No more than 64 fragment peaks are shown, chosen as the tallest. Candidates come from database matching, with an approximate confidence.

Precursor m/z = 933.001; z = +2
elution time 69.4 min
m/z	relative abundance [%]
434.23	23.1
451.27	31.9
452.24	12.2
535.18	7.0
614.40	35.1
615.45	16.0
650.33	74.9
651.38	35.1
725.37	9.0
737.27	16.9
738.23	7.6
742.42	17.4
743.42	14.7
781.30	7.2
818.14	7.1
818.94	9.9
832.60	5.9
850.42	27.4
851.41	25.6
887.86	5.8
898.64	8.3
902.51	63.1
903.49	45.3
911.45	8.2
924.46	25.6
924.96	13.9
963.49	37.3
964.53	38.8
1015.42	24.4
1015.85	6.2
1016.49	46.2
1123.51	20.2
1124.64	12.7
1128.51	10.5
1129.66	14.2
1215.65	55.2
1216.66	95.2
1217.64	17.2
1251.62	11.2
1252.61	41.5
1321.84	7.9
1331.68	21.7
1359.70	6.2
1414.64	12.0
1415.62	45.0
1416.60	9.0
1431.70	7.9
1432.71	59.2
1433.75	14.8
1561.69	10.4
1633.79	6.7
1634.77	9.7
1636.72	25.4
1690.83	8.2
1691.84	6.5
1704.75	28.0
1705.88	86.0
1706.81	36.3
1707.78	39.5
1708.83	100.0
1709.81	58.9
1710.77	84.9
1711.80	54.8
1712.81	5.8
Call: [TMTpro]-ETDSLLC[Carbamidomethyl]QYK[TMTpro] [very high, 99%]
Monoisotopic mass: 1863.9897 Da
Backbone bonds with an ion: 9 of 9
Species: Streptomyces formicae
Neutral mass: 1863.987 Da
Residues whose order the peaks leave open: none
Peak identities: 434.23 = b1 | 451.27 = y1 | 452.24 = y1 13C | 535.18 = b2 | 614.40 = y2 | 615.45 = y2 13C | 650.33 = b3 | 651.38 = b3 13C | 725.37 = y3-NH3 | 737.27 = b4 | 738.23 = b4 13C | 742.42 = y3 | 832.60 = b5-H2O | 850.42 = b5 | 902.51 = y4 | 903.49 = y4 13C | 924.96 = p-NH3++ | 963.49 = b6 | 1015.42 = y5 | 1123.51 = b7 | 1124.64 = b7 13C | 1128.51 = y6 | 1215.65 = y7 | 1251.62 = b8 | 1414.64 = b9 | 1431.70 = y9

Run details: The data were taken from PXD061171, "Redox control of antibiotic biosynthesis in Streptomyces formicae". The sample under study is from Streptomyces formicae. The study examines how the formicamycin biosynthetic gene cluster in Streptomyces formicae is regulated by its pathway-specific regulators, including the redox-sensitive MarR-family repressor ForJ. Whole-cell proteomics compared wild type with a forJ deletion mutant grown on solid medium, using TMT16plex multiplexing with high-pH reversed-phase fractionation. Experimental condition: material: whole-cell biomass; medium: SFM agar; time: 5 days growth. Digest: trypsin. MS/MS on Orbitrap Eclipse, fragmentation by CID. Fragments were measured at unit resolution, so match them within 0.5 m/z.